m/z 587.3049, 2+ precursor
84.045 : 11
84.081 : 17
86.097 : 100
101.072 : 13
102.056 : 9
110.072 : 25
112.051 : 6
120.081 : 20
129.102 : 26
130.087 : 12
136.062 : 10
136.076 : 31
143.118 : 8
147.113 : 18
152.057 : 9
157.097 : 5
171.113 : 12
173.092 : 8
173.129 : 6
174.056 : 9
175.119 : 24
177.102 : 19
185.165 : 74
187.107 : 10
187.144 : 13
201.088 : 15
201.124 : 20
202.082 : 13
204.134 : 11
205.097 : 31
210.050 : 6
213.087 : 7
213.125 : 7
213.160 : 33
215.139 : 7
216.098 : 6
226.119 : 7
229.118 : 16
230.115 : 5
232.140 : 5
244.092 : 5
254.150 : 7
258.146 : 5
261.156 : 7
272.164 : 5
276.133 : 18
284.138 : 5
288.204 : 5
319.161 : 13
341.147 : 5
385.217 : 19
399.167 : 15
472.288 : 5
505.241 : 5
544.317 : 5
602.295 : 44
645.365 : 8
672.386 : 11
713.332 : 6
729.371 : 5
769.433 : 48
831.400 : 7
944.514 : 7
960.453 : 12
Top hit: GFAEPGAQQLR - probable, 95%
PTMs: none
Formula: C51H80N16O16
Intensity explained: 36%
Cleavages seen: 7 of 10
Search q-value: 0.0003
Source protein: Serine/threonine-protein kinase mig-15 (mig-15, Q23356)
Location: 368-378
Species: Caenorhabditis elegans
Measured neutral mass: 1172.595 Da
Fragment matches: 84.045 [imm. E-H2O]; 86.097 [imm. L/I]; 101.072 [imm. Q]; 102.056 [imm. E]; 120.081 [imm. F]; 175.119 [y1+]; 177.102 [a2+]; 205.097 [b2+]; 226.119 [internal-PGA]; 276.133 [b3+]; 288.204 [y2+]; 385.217 [y7++]; 544.317 [y4+]; 672.386 [y6+]; 769.433 [y7+]

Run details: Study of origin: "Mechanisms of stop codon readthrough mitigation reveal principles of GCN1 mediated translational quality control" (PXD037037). Organisms in this study: Caenorhabditis elegans and Homo sapiens. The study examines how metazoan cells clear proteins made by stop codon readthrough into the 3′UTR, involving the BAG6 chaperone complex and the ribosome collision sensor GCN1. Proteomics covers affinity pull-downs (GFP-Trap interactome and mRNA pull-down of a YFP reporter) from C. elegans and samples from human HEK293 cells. The digest was prepared with trypsin. Fragmentation: HCD; instrument: Q Exactive HF.